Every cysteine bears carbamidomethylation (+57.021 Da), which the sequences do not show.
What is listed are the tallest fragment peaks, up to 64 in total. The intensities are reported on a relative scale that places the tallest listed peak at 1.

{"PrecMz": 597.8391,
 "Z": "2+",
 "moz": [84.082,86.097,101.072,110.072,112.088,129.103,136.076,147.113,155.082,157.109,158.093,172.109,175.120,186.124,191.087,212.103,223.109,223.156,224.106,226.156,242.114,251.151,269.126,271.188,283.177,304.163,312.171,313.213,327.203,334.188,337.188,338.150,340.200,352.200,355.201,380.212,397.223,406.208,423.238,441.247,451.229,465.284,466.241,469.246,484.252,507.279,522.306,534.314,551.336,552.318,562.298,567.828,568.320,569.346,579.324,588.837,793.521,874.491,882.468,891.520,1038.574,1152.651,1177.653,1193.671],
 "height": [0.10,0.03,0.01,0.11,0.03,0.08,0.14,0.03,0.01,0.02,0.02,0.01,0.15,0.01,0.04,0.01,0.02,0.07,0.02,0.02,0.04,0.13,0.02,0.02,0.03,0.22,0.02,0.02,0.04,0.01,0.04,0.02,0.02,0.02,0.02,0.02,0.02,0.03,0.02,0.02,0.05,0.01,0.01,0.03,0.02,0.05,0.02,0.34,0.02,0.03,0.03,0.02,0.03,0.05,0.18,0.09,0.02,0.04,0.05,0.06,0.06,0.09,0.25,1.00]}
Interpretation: RRPPLVGDER (90%)
PTMs: none | Chemical formula: C50H87N19O15 | Precursor error: +0.6 ppm | Share of listed intensity explained: 19% | Cleavages seen: 4 of 9 | Taxon: Streptomyces rimosus | Precursor neutral mass: 1193.664 Da
Annotation:
m/z 175.120: y1
m/z 304.163: y2
m/z 882.468: y8
m/z 1038.574: y9
m/z 313.213: b2
m/z 891.520: b8
m/z 157.109: y1-H2O
m/z 158.093: y1-NH3
m/z 874.491: b8-NH3
m/z 588.837: prec-H2O++
m/z 86.097: immonium L/I
m/z 112.088: immonium R-NH3

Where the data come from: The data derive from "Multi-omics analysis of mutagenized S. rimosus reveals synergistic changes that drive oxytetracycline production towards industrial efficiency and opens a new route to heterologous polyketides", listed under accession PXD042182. The specimen is from Streptomyces rimosus subsp. rimosus. Experimental condition: material: cells. The digesting enzyme was trypsin. The data come from Q Exactive HF. Fragments with a clear isotope pattern were recalculated as singly charged ions.